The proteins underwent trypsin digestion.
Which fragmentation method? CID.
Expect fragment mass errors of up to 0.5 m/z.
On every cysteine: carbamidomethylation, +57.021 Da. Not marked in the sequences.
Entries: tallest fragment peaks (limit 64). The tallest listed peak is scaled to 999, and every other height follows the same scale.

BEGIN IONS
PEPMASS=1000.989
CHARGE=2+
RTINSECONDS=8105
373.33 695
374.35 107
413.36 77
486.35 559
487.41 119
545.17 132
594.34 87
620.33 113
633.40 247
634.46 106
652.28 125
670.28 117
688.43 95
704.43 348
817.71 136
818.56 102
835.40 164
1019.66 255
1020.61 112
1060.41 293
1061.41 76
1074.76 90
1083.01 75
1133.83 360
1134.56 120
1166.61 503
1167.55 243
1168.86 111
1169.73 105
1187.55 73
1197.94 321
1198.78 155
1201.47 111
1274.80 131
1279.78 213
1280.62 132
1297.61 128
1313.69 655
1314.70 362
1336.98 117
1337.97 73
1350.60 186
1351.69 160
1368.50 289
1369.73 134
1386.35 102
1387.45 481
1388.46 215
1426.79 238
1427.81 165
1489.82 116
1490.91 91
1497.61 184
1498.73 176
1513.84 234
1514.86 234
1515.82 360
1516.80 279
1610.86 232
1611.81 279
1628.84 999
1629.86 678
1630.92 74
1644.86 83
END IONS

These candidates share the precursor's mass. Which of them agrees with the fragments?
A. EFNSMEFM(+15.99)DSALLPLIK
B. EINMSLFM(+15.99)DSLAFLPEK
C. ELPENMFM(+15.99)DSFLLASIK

Answer: B
Number of matched b and y ions: 3 for A, 17 for B and 0 for C.

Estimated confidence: 99%
Annotated peaks: 373.33 y(3), 374.35 y(3) 13C, 486.35 y(4), 487.41 y(4) 13C, 633.40 y(5), 634.46 y(5) 13C, 688.43 b(6), 704.43 y(6), 835.40 b(7), 1019.66 y(9), 1020.61 y(9) 13C, 1166.61 y(10), 1297.61 b(11), 1313.69 y(11), 1314.70 y(11) 13C, 1350.60 b(12)-H2O, 1426.79 y(12), 1427.81 y(12) 13C, 1513.84 y(13), 1514.86 y(13) 13C, 1515.82 b(13), 1516.80 b(13) 13C, 1610.86 b(14)-H2O, 1611.81 b(14)-NH3, 1628.84 b(14), 1629.86 b(14) 13C, 1644.86 y(14)